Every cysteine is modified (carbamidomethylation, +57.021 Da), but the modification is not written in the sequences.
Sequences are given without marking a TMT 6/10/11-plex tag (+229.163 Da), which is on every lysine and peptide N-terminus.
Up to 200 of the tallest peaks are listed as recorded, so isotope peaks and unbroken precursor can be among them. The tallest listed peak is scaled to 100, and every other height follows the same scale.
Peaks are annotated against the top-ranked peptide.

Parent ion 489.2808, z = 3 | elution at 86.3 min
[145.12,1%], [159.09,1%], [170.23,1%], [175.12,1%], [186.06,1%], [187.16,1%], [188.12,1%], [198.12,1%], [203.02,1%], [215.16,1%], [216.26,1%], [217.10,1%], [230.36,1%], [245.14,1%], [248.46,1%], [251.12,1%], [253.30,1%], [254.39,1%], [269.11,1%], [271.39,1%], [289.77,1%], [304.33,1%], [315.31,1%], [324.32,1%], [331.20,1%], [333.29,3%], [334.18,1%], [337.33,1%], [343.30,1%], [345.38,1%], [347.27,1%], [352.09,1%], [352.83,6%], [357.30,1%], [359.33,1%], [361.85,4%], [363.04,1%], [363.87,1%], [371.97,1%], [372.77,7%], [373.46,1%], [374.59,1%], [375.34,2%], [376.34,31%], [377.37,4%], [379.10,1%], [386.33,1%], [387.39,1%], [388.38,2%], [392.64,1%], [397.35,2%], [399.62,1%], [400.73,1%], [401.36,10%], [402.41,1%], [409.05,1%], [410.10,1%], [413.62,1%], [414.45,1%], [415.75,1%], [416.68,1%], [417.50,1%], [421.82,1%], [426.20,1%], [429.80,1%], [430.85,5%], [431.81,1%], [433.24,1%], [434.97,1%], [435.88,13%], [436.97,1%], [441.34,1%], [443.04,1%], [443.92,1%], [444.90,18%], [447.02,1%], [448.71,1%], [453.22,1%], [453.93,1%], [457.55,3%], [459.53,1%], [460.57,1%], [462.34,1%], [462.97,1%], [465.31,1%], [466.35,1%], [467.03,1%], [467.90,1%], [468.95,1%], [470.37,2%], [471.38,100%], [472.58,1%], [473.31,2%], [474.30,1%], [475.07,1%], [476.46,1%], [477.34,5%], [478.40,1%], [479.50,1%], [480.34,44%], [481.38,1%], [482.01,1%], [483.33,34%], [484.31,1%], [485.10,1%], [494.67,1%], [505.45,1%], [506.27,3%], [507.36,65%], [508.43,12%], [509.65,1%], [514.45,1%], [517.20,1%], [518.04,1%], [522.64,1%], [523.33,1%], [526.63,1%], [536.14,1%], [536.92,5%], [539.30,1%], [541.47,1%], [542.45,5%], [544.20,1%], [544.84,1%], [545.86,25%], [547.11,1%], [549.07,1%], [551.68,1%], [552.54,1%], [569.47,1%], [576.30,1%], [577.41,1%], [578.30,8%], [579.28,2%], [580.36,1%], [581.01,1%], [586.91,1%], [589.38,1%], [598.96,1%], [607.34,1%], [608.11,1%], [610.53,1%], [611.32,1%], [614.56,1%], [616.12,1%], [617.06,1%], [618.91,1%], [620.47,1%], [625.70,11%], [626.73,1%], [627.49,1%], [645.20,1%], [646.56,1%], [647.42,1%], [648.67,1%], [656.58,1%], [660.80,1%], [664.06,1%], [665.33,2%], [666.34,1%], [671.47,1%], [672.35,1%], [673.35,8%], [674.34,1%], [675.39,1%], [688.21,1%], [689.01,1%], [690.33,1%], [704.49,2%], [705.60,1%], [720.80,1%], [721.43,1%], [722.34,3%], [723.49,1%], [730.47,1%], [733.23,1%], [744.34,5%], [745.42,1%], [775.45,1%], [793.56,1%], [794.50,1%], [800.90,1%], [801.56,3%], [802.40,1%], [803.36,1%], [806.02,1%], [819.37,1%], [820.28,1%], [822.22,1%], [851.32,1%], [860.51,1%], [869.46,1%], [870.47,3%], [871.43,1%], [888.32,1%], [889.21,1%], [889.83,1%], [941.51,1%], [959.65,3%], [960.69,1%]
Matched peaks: [(376.34, "y1 +K"), (507.36, "y2 +M"), (578.30, "y3 +A"), (333.29, "y4++ +S"), (722.34, "y5 +G"), (361.85, "y5++"), (542.45, "b4"), (673.35, "b5 +M"), (744.34, "b6 +A"), (372.77, "b6++"), (801.56, "b7 +G"), (401.36, "b7++"), (444.90, "b8++ +S"), (959.65, "b9 +A"), (480.34, "b9++"), (545.86, "b10++ +M"), (352.83, "y5-H2O++"), (870.47, "b8-H2O"), (435.88, "b8-H2O++"), (471.38, "b9-H2O++"), (536.92, "b10-H2O++"), (483.33, "parent-H2O+++"), (377.37, "y1 iso1"), (508.43, "y2 iso1"), (579.28, "y3 iso1"), (674.34, "b5 iso1"), (723.49, "y5 iso1"), (745.42, "b6 iso1"), (802.40, "b7 iso1"), (871.43, "b8-H2O iso1"), (960.69, "b9 iso1")]
Hits:
1) LAAGMAGSAMK - firm
Modifications: only the fixed ones | Precursor mass error: +0.5 ppm | Share of listed intensity explained: 78% | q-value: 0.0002 | Order taken from the database: L1-G4

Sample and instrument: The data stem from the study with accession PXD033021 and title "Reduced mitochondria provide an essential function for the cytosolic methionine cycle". Organism(s): Paratrimastix pyriformis. Recorded for this sample: material: cells; tmt channels: differential centrifugation subcellular fractions (LOPIT). The peptides result from digestion with trypsin. Data were collected with CID fragmentation on Orbitrap Fusion. Fragment m/z values are accurate only to about 0.5.